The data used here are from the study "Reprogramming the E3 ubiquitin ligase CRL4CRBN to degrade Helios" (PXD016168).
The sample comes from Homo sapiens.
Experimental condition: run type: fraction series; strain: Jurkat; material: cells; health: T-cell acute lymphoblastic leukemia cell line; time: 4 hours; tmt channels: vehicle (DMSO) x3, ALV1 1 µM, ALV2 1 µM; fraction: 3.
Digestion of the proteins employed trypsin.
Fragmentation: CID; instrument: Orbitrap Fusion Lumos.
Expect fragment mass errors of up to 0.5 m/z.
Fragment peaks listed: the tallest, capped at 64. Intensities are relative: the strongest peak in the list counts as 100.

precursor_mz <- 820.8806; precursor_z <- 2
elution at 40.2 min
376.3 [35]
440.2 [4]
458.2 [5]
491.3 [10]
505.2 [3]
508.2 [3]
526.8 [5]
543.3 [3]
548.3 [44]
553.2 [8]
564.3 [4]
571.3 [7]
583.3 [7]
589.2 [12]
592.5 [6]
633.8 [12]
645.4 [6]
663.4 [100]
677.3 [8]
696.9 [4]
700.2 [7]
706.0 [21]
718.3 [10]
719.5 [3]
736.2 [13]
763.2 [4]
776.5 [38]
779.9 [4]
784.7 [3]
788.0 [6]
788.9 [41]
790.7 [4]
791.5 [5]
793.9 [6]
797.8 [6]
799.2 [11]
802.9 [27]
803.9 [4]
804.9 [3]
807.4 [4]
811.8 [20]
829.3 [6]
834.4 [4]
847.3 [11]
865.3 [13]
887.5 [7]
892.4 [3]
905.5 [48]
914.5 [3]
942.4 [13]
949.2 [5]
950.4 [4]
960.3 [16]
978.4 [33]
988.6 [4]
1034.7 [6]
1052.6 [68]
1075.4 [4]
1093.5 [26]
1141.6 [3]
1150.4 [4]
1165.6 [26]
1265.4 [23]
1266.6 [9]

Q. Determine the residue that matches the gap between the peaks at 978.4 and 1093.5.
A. The separation is 115.1, consistent with aspartate (D) at residue mass 115.0.

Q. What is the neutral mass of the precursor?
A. In daltons, 1639.747, from (m/z − 1.00728) × 2.

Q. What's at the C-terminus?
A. Lysine, K.

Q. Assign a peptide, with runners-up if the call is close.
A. DDGSTLM[Oxidation]EIDGDK[TMT6plex]
Confidence in the match: confident, 99%
Next best: none in contention

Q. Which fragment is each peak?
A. y1 376.3 | y2 491.3 | y3 548.3 | y4 663.4 | y5 776.5 | y6 905.5 | y7 1052.6 | y7^2 526.8 | y8 1165.6 | y8^2 583.3 | y9^2 633.8 | y10^2 677.3 | y11^2 706.0 | b6 589.2 | b7 736.2 | b8 865.3 | b9 978.4 | b10 1093.5 | b11 1150.4 | b12 1265.4 | y4-18 645.4 | y6-18 887.5 | b5-18 458.2 | b6-18 571.3 | b7-18 718.3 | b8-18 847.3 | b9-18 960.3 | b10-18 1075.4 | a9 950.4 | p-18^2 811.8 | b7-18 isotope 719.5

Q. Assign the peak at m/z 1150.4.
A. m/z 1150.4 is due to b11, that is, the first 11 residues (DDGSTLMEIDG), charge 1+.

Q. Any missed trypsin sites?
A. None present.